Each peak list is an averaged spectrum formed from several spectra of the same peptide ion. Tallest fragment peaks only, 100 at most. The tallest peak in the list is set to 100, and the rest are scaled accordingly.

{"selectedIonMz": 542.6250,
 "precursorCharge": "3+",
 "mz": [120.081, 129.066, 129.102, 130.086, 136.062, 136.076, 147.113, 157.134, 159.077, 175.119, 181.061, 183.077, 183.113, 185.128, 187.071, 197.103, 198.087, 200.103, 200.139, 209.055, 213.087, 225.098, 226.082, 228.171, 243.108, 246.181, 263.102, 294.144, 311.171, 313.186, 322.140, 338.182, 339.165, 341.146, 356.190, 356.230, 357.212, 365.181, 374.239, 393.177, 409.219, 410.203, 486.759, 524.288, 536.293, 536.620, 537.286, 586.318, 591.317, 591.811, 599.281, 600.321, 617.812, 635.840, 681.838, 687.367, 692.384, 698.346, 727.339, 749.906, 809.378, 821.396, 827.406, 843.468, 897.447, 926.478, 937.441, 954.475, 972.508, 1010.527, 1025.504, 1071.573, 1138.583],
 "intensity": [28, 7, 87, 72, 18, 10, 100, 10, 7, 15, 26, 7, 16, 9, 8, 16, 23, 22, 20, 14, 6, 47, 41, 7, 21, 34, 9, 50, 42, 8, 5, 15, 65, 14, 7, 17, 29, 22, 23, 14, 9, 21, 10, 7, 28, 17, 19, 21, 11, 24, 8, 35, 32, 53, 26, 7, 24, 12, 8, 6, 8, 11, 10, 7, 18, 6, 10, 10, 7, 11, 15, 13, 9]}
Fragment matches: y1 +K at 147.113 | y2 +V at 246.181 | y3 +Q at 374.239 | y5 +PD at 586.318 | y6 +T at 687.367 | y7 +R at 843.468 | y8 +E at 972.508 | y8++ at 486.759 | y9 +V at 1071.573 | y9++ at 536.293 | y10++ +Q at 600.321 | y11++ +A at 635.840 | y12++ +L at 692.384 | b2 +QN at 243.108 | b3 +L at 356.190 | y1-H2O at 129.102 | y1-NH3 at 130.086 | y2-H2O at 228.171 | y3-H2O at 356.230 | y3-NH3 at 357.212 | y10-H2O++ at 591.317 | y10-NH3++ at 591.811 | b2-H2O at 225.098 | b2-NH3 at 226.082 | b3-H2O at 338.182 | b3-NH3 at 339.165 | b4-H2O at 409.219 | b4-NH3 at 410.203 | b11-H2O++ at 617.812 | b12-H2O++ at 681.838 | p-H2O+++ at 536.620 | internal LA-CO at 157.134 | internal LA at 185.128 | internal AQ at 200.103 | internal PD at 213.087 | internal LAQ at 313.186 | internal PDQ at 341.146
Top hit: QNLAQVERTPDQVK 0.99
Modified residues: none | Calculated mass: 1624.8533 Da | Backbone bonds with an ion: 11 of 13 | Protein's organism: Escherichia coli

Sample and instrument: In terms of species, the sample is from Escherichia coli. Spectra were acquired by HCD fragmentation.